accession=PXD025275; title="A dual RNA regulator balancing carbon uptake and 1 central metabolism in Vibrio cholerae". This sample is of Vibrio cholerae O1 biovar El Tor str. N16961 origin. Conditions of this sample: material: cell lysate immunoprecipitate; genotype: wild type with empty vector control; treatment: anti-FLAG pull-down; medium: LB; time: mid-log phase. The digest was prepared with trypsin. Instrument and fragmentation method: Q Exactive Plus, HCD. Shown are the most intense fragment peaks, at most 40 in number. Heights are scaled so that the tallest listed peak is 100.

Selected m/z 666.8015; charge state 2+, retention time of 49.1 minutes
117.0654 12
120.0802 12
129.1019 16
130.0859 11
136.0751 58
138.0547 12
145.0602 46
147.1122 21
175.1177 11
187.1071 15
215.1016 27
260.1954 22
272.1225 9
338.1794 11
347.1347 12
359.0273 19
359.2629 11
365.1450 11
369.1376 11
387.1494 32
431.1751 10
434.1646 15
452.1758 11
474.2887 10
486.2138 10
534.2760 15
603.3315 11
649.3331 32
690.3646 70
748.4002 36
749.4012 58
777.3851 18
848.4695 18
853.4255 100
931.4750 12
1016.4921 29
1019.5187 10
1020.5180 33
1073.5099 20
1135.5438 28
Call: SGN[Deamidated]GYYSEDVLK
Certainty: 98%
Theoretical neutral mass: 1331.5881 Da
Precursor mass error: +0.2 ppm
Explained intensity: 53%
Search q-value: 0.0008
From protein: Acetyltransferase RfbO, CysE/LacA/LpxA/NodL family (VC_0252, H9L4Q4)
Position in protein: 2-13
Organism: Vibrio cholerae
Stretches of unproven order: S1-G2
Peak labels:
117.0654  a2
129.1019  y1-H2O
130.0859  y1-NH3
136.0751  imm. Y
145.0602  b2
147.1122  y1
187.1071  internal-DV-CO
215.1016  internal-DV
260.1954  y2
359.2629  y3
431.1751  internal-SEDV
474.2887  y4
603.3315  y5
690.3646  y6
853.4255  y7
1016.4921  y8
1073.5099  y9